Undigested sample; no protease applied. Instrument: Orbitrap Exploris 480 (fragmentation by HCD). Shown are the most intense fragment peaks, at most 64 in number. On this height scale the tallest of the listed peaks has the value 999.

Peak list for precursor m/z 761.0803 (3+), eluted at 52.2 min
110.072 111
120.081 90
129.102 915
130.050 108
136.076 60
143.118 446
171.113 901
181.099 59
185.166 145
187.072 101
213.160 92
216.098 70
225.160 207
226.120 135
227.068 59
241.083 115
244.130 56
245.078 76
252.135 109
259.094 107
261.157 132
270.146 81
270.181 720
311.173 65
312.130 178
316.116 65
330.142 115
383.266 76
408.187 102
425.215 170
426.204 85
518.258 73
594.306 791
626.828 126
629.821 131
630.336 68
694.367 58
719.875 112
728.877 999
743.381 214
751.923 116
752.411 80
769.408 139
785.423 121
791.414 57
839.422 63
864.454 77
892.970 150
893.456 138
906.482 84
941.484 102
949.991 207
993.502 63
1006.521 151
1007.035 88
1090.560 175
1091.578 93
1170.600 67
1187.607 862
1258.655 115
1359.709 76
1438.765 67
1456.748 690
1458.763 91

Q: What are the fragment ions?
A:
769.408 y6
906.482 y7 +H
993.502 y8 +S
1090.560 y9 +P
1187.607 y10 +P
594.306 y10²⁺
1258.655 y11 +A
629.821 y11²⁺
1359.709 y12 +T
1456.748 y13 +P
728.877 y13²⁺
785.423 y14²⁺ +I
864.454 y16²⁺ +GT
892.970 y17²⁺ +G
949.991 y18²⁺ +N
1006.521 y19²⁺ +L
171.113 b2 +AV
270.181 b3 +V
383.266 b4 +L
1170.600 y10-NH3
719.875 y13-H2O²⁺
941.484 y18-NH3²⁺
143.118 a2
185.166 internal VL-CO
213.160 internal VL
216.098 internal GGT
252.135 internal PTA-H2O
270.146 internal PTA
330.142 internal NGGT
110.072 H immonium

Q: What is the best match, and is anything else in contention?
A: AVVLNGGTIPTAPPSHTGRHLW, 99%

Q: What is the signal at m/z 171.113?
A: m/z 171.113 is assigned as b2, that is, the first 2 residues (AV), charge 1+.